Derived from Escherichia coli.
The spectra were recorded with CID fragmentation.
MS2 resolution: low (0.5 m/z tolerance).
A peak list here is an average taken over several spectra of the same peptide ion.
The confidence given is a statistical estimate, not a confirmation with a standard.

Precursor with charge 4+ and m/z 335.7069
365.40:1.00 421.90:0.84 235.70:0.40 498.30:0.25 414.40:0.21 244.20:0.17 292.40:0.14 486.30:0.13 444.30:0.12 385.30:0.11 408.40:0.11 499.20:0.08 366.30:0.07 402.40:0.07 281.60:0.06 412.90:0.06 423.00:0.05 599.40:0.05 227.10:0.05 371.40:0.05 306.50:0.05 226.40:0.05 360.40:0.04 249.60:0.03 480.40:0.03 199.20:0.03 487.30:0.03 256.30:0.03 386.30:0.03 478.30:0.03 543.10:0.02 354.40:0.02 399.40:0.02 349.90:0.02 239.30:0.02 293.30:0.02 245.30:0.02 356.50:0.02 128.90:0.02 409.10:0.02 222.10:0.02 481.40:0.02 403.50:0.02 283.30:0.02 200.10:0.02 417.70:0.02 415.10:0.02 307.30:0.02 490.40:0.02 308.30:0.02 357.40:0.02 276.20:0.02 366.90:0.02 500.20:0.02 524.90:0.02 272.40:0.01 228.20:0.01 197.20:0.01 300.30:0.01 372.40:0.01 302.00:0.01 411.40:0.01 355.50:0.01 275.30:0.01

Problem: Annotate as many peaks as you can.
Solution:
y2	244.20
y6^2+	365.40
y7^2+	421.90
y8^2+	478.30
y10^3+	414.40
b2	256.30
b3	385.30
b4	498.30
b6^2+	349.90
b4-18	480.40
b3 isotope	386.30
b4 isotope	499.20

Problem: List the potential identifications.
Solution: VREILSLREPK
Certainty: near certain, 99%

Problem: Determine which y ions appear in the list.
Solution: y2, y6, y7, y8 and y10.

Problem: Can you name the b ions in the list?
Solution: b2, b3, b4 and b6.